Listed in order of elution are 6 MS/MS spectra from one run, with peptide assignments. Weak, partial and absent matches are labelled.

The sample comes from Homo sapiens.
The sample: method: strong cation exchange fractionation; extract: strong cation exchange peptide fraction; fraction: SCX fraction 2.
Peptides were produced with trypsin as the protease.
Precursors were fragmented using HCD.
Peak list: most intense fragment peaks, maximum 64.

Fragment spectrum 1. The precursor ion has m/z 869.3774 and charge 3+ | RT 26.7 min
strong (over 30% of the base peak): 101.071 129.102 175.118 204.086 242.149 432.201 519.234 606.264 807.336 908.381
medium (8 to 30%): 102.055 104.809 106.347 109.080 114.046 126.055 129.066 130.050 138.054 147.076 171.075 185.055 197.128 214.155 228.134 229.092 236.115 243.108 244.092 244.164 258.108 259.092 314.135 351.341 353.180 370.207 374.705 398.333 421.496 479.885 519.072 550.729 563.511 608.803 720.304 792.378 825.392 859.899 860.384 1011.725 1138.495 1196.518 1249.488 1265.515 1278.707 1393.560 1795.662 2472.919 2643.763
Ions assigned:
- 101.071: a1
- 102.055: imm(E)
- 175.118: y1
- 214.155: a2
- 228.134: internal-NL
- 229.092: internal-NN
- 242.149: b2
- 243.108: internal-NQ
- 244.092: internal-DQ
- 258.108: internal-QE
- 353.180: b3-NH3
- 370.207: b3
- 432.201: y3
- 519.234: y4
- 606.264: y5
- 720.304: y6
- 807.336: y7
- 908.381: y8
- 1265.515: y11
- 1393.560: y12
Call: QLQEDQENNLQDNQTSNSSPC[Carbamidomethyl]R via the M+1 peak (moderate, 65%); alternatively QLQEDQEN[Deamidated]NLQDNQTSNSSPC[Carbamidomethyl]R (very low, 10%); alternatively QLQEDQ[Deamidated]ENNLQDNQTSNSSPC[Carbamidomethyl]R (very low, 5%); alternatively QLQEDQENN[Deamidated]LQDNQTSNSSPC[Carbamidomethyl]R (very low, 5%)
Taxon: Homo sapiens

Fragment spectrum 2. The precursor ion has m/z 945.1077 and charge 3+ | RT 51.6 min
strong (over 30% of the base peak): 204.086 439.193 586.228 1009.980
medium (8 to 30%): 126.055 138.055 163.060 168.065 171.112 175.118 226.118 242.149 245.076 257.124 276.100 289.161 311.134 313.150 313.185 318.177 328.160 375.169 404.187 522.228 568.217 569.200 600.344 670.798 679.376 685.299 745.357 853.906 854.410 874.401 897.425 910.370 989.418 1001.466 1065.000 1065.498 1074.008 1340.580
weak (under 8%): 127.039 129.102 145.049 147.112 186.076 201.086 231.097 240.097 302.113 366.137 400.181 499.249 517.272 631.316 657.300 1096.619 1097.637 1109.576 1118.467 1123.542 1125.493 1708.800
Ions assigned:
- 129.102: y1-H2O
- 147.112: y1
- 201.086: b2
- 311.134: b3-H2O
- 313.150: internal-PQS
- 313.185: internal-SKP
- 318.177: y3
- 328.160: internal-AQQ
- 439.193: b4-H2O
- 670.798: y12++
- 853.906: y16++
- 854.410: y16++ M+1
- 897.425: y17++
- 910.370: y8
- 1001.466: y19-NH3++
- 1009.980: y19++
- 1065.000: y20-H2O++
- 1065.498: y20-NH3++
- 1074.008: y20++
- 1123.542: y21++
- 1125.493: y10
- 1340.580: y12
Call: Q[Deamidated]AQQMVQPQSPVAVSQSKPGC[Carbamidomethyl]YDNGK (moderate, 75%); alternatively QAQQ[Deamidated]MVQPQSPVAVSQSKPGC[Carbamidomethyl]YDNGK (very low, 10%); alternatively QAQQMVQPQSPVAVSQSKPGC[Carbamidomethyl]YDNGK via the M+1 peak (very low, 5%)
Taxon: Homo sapiens

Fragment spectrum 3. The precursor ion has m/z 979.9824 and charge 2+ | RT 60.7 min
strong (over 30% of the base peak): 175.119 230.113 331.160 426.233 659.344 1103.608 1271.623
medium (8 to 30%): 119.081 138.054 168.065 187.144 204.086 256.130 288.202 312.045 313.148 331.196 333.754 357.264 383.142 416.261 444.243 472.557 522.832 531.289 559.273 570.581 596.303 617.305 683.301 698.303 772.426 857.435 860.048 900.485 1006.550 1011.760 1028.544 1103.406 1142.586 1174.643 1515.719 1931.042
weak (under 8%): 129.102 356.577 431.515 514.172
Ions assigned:
- 175.119: y1
- 230.113: b2
- 288.202: y2
- 313.148: b3-H2O
- 331.160: b3
- 416.261: y3
- 426.233: b4-H2O
- 444.243: b4
- 531.289: y4
- 559.273: b5
- 659.344: y5
- 772.426: y6
- 900.485: y7
- 1028.544: y8
- 1142.586: y9
- 1271.623: y10
Call: TQTLDQENQQLQDQLR via the M+1 peak (high, 90%)
Explained intensity: 48%
Backbone bonds with an ion: 14 of 15
Taxon: Homo sapiens

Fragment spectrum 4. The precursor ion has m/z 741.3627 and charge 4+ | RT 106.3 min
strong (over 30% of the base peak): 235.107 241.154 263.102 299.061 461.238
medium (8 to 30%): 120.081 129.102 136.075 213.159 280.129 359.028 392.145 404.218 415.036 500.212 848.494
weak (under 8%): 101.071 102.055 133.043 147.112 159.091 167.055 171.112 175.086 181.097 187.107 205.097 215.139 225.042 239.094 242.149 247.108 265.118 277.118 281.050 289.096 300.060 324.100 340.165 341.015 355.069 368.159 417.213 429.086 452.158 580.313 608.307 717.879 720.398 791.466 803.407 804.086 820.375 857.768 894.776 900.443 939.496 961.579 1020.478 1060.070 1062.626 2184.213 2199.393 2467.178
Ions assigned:
- 101.071: imm(Q)
- 102.055: imm(E)
- 120.081: imm(F)
- 129.102: y1-H2O
- 133.043: imm(C(cam))
- 136.075: imm(Y)
- 147.112: y1
- 235.107: a2
- 263.102: b2
- 392.145: b3
- 452.158: internal-YC[Carbamidomethyl]Q
- 717.879: y12++
- 791.466: y6
- 848.494: y7
- 900.443: y22+++
- 939.496: y16++
- 961.579: y8
- 1060.070: y18++
- 1062.626: y9
Call: DFEYC[Carbamidomethyl]QLQSKVEDEQTLGLQFQKK via the M+1 peak (high, 90%)
Explained intensity: 45%
Backbone bonds with an ion: 10 of 23
Taxon: Homo sapiens

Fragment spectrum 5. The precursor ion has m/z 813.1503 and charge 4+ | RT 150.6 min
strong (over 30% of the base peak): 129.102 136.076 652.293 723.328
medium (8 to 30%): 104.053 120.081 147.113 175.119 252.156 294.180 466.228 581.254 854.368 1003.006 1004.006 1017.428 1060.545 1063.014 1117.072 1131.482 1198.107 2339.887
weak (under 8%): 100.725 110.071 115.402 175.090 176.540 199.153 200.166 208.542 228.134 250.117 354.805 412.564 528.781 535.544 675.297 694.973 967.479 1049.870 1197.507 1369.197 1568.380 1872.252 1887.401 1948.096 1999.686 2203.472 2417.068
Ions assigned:
- 104.053: imm(M)
- 120.081: imm(F)
- 129.102: y1-H2O
- 136.076: imm(Y)
- 147.113: y1
- 228.134: internal-LN
- 294.180: y2
- 466.228: y4
- 581.254: y5
- 652.293: y6
- 675.297: b6
- 723.328: y7
- 854.368: y8
- 1003.006: b17++
- 1017.428: y9
- 1131.482: y10
- 1198.107: b20++
Call: LPDGYEFKFPNRLNLEAINYMAADGDFK via the M+1 peak (high, 90%)
Explained intensity: 65%
Backbone bonds with an ion: 11 of 27
Taxon: Homo sapiens

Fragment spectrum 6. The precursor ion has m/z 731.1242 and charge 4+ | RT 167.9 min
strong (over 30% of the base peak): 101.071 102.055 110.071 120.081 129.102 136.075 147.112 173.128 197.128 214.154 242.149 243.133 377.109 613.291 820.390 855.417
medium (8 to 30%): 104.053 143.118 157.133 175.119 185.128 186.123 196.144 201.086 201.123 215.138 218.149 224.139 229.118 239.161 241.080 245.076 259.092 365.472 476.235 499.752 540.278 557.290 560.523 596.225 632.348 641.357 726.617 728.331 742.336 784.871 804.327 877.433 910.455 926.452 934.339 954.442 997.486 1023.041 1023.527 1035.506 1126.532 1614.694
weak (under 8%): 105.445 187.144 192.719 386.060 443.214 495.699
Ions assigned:
- 101.071: a1
- 102.055: imm(E)
- 110.071: imm(H)
- 129.102: y1-H2O
- 147.112: y1
- 157.133: internal-LA-CO
- 185.128: internal-LA
- 201.086: internal-EA
- 201.123: y2-NH3
- 214.154: a2
- 215.138: internal-IE-CO
- 218.149: y2
- 224.139: b2-H2O
- 229.118: internal-DI
- 241.080: internal-EE-H2O
- 242.149: b2
- 243.133: internal-IE
- 259.092: internal-EE
- 443.214: internal-ALEE
- 476.235: y4
- 613.291: y5
- 632.348: b11-H2O++
- 641.357: b11++
- 726.617: precursor-NH3++++
- 728.331: y13++
- 742.336: y6
- 784.871: y14++
- 820.390: y15++
- 855.417: y7
- 910.455: b8-NH3
- 926.452: y8
- 997.486: y9
- 1023.527: b9-NH3
- 1126.532: y10
Call: QIELEKADIQLALEEAEAALEHEEAK via the M+1 peak (high, 90%)
Explained intensity: 62%
Backbone bonds with an ion: 13 of 25
Taxon: Homo sapiens